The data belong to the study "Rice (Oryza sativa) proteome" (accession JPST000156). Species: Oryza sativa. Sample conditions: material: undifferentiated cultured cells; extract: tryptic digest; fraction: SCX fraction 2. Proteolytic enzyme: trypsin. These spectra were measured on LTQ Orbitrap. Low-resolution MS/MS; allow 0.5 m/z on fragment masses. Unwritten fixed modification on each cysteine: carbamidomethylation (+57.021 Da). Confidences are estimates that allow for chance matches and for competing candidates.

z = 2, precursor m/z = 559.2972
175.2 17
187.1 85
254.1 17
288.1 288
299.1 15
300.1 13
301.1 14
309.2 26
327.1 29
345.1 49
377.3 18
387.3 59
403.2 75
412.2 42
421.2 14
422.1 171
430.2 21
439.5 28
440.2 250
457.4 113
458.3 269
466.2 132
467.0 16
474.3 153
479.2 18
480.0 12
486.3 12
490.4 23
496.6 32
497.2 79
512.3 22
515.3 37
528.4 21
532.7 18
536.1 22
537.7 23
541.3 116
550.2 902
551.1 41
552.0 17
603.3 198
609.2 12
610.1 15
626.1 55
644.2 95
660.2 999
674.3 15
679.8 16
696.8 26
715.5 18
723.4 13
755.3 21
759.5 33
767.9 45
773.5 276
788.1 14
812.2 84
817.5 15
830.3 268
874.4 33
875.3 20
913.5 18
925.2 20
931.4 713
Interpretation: SVGTLGEADLR - confident
Modifications: none; Elemental formula: C46H80N14O18; Precursor error: +2.1 ppm; Backbone bonds with an ion: 8 of 10; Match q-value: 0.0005; Organism: Oryza sativa; Measured neutral mass: 1116.580 Da; Order not shown by the fragments: S1-V2, L10-R11
Annotation:
187.1  b(2)
288.1  y(2)
327.1  b(4)-H2O
345.1  b(4)
387.3  y(7)++
403.2  y(3)
430.2  a(5)
440.2  b(5)-H2O
458.3  b(5)
466.2  y(9)++
474.3  y(4)
497.2  b(6)-H2O
515.3  b(6)
550.2  prec-H2O++
603.3  y(5)
644.2  b(7)
660.2  y(6)
755.3  y(7)-H2O
773.5  y(7)
812.2  b(9)-H2O
830.3  b(9)
874.4  y(8)
875.3  y(8) 13C
931.4  y(9)